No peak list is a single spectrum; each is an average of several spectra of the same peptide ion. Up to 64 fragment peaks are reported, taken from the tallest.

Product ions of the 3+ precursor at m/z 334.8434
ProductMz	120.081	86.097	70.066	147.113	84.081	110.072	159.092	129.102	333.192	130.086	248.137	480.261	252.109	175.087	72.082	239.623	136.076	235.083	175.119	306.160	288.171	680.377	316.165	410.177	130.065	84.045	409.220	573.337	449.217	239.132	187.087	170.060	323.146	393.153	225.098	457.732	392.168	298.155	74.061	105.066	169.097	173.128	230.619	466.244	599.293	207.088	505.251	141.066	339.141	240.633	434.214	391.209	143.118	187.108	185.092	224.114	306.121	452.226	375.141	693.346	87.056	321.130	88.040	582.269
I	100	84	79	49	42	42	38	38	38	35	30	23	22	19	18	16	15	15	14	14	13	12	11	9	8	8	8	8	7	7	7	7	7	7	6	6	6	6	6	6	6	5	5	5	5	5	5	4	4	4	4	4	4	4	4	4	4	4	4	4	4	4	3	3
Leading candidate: ANHSLFWK (confidence 99%)
Formula: C48H67N13O11
Theoretical neutral mass: 1001.5083 Da
Explained intensity: 64%
Species: Escherichia coli
Order not shown by the fragments: none
Interpreted peaks: y1 147.11; y1(2+) 74.06; y2 333.19; y3 480.26; y3(2+) 240.63; y5 680.38; y6(2+) 409.22; y7(2+) 466.24; b3 323.15; b4 410.18; y1-18 129.10; y1-17 130.09; y2-17 316.17; y7-17(2+) 457.73; b3-17 306.12; b4-18 392.17; b4-17 393.15; b5-18 505.25; internal-HS-18 207.09; internal-NH-28 224.11; internal-HS 225.10; internal-NH 252.11; internal-NHS-18 321.13; internal-NHS 339.14; internal-NHSL 452.23; imm K-17 84.08; imm L/I 86.10; imm N 87.06; imm H 110.07; imm F 120.08; imm W 159.09

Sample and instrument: Sample species: Escherichia coli. Peptides were fragmented with HCD.